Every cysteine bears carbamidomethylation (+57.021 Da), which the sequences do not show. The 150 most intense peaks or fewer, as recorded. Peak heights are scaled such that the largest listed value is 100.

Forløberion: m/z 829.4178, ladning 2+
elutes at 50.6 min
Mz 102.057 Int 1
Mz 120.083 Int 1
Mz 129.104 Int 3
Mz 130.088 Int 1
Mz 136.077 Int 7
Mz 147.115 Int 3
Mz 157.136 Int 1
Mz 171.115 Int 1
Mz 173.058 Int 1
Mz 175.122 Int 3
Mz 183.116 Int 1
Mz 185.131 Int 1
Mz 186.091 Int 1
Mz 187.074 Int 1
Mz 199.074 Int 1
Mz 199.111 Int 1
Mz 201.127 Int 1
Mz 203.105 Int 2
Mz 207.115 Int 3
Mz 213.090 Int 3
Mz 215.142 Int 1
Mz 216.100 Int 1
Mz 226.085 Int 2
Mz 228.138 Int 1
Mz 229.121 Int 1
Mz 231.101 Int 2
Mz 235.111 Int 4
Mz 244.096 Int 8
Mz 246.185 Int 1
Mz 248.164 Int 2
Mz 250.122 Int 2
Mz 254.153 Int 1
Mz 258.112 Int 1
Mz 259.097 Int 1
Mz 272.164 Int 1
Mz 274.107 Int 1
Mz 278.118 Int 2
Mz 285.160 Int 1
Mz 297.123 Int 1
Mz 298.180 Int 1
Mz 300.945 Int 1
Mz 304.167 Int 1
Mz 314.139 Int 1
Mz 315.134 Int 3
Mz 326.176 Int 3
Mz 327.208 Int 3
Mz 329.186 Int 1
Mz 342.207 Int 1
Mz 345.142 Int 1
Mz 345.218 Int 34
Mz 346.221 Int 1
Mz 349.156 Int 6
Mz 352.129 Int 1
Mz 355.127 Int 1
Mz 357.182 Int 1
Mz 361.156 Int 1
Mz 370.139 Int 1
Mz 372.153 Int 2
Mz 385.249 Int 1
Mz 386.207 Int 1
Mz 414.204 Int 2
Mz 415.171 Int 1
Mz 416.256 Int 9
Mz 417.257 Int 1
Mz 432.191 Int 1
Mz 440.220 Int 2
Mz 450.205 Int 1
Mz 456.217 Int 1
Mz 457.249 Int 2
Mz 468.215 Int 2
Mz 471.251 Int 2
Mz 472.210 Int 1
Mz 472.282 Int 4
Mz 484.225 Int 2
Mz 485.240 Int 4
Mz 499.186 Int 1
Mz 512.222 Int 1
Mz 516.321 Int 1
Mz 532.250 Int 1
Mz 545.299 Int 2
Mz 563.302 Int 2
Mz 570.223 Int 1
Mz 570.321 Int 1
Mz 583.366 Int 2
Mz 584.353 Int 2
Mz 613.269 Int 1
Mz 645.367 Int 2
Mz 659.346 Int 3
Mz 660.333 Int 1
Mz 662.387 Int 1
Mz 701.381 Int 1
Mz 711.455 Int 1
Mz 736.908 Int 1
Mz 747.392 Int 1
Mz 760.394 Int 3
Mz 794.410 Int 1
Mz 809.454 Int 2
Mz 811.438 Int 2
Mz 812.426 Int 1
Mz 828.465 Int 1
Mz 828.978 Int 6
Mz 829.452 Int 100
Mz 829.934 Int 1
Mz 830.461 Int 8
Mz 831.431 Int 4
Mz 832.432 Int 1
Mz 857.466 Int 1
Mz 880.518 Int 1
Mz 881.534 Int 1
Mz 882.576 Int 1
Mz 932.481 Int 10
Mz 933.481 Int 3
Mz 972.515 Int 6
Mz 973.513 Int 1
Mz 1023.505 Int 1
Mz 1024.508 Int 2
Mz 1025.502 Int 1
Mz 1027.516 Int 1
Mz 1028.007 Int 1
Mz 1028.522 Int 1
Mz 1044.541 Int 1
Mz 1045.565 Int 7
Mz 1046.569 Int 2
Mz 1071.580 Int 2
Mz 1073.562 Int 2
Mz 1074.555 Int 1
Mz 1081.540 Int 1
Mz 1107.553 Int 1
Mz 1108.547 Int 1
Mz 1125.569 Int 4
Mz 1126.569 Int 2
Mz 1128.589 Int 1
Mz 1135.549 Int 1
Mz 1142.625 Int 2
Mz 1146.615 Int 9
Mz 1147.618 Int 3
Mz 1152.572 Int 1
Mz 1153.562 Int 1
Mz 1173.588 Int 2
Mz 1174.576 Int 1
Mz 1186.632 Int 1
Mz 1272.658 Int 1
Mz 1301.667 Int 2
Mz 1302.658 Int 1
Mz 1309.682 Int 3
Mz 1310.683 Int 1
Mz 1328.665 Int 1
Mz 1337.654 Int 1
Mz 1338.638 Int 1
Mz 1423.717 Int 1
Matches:
1. YANYTLTADEVLER | secure
Modifications: none; Chemical formula: C73H112N18O26; Calculated monoisotopic mass: 1656.7995 Da; Explained intensity: 20%; Backbone bonds with an ion: 11 of 13; Protein match: Alpha-glycerophosphate oxidase (glpO, A0AAW9K5G9); Protein positions: 138-151; Residues whose order the peaks leave open: Y1-A2, V11-L12
Ions assigned:
y8+ 932.481
y10+ 1146.615
y9+ 1045.565
imm. Y 136.077
b3+ 349.156
y7+ 831.431
b2+ 235.111
y1+ 175.122
y10+ isotope 1147.618
y8+ isotope 933.481
a2+ 207.115
y6+ 760.394
y11+ 1309.682
y9+ isotope 1046.569
y5+ 645.367
int EVLE 471.251
a4+ 484.225
int ANYT 450.205
y4+ 516.321
y2+ 304.167
y7+ isotope 832.432
b12-NH3+ 1337.654
y11+ isotope 1310.683
y12+ 1423.717
imm. E 102.057
b4+ 512.222
b5+ 613.269
int EVL 342.207
Probable co-eluting peptide: DGAIDLTDGNLTPEVK [z=2] - y1+ 147.115, b2+ 173.058, b3+ 244.096, y2+ 246.185, b4+ 357.182, b5+ 472.210, y4+ 472.282, y9+ 972.515, y10+ 1073.562, y12+ 1301.667

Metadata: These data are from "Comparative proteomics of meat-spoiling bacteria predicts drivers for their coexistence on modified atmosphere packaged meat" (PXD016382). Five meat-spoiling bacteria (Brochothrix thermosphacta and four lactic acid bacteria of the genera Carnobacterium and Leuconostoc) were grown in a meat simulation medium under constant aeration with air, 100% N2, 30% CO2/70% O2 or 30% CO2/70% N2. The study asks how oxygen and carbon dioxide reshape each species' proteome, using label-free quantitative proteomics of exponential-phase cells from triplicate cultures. Recorded for this sample: material: bacterial cells; medium: meat simulation medium; time: exponential growth phase. The proteins had been digested by trypsin. Which instrument and fragmentation? Q Exactive HF-X and HCD.